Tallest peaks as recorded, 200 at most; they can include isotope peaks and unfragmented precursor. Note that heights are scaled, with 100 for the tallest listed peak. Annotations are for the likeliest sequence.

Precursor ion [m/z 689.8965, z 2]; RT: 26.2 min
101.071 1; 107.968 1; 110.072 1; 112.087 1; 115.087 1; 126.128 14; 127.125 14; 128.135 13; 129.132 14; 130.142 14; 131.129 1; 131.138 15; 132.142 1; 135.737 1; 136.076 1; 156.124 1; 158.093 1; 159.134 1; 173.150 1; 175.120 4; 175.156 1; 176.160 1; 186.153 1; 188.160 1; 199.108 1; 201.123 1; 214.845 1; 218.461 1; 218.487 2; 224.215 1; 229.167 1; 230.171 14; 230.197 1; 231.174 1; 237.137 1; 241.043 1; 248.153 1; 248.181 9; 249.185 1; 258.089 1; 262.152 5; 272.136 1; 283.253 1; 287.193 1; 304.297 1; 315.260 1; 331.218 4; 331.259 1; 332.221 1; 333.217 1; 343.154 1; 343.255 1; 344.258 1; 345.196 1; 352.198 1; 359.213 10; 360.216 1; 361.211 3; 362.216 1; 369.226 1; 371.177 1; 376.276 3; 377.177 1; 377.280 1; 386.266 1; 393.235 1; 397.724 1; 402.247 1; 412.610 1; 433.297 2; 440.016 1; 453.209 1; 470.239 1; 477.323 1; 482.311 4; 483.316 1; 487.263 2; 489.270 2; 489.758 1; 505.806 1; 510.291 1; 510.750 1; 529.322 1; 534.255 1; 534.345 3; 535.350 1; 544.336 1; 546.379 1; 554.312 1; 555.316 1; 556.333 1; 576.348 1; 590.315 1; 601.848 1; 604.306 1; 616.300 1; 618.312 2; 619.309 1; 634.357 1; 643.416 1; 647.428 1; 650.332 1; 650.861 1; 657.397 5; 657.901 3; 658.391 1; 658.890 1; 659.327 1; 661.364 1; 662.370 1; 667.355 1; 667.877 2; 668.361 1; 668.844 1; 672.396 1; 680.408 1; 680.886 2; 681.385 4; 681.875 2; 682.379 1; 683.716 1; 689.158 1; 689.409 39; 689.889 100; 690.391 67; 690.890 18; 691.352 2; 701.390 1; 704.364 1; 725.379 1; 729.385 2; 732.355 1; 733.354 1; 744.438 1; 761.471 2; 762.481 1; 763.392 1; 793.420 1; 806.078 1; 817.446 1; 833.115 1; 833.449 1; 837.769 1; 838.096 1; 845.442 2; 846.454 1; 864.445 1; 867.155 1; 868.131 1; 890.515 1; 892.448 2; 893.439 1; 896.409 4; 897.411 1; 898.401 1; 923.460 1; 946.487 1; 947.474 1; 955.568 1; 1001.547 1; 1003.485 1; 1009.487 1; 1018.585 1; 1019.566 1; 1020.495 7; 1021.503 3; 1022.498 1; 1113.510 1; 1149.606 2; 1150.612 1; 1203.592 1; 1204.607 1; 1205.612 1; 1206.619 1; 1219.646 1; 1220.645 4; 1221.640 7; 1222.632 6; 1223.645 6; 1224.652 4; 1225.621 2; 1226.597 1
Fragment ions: 101.071 Imm-Q, 126.128 reporter, 127.125 reporter, 128.135 reporter, 129.132 reporter, 130.142 reporter, 131.138 reporter, 132.142 reporter isotope, 230.171 cleaved tag, 231.174 cleaved tag isotope, 333.217 a1, 361.211 b1, 362.216 b1 isotope, 376.276 y1, 377.280 y1 isotope, 433.297 y2, 489.270 b2, 534.345 y3, 535.350 y3 isotope, 590.315 a3, 618.312 b3, 647.428 y4, 680.886 parent-H2O++, 681.385 parent-NH3++, 689.889 parent++, 690.391 parent++ isotope, 690.890 parent++ 2nd isotope, 704.364 a4, 732.355 b4, 733.354 b4 isotope, 761.471 y5, 762.481 y5 isotope, 817.446 a5, 845.442 b5, 890.515 y6, 946.487 b6, 1001.547 y7-NH3
Peptide: (tmt)-MQENITGK(tmt) [confident, 99%]
PTMs: a TMT 6/10/11-plex tag on the N-terminus and a TMT 6/10/11-plex tag on K8
Molecular formula: C53[13C]8H105N13[15N]2O18S
Error: +6.7 ppm
Share of listed intensity explained: 60%
Bond coverage: 7 of 7
Order not shown by the fragments: none

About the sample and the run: Taxon: Rattus norvegicus. Recorded for this sample: material: adenohypophysis; multiplexed conditions: negative control and GnRH (gonadorelin) treated. The sample was digested using trypsin. MS/MS on Q Exactive HF, fragmentation by HCD.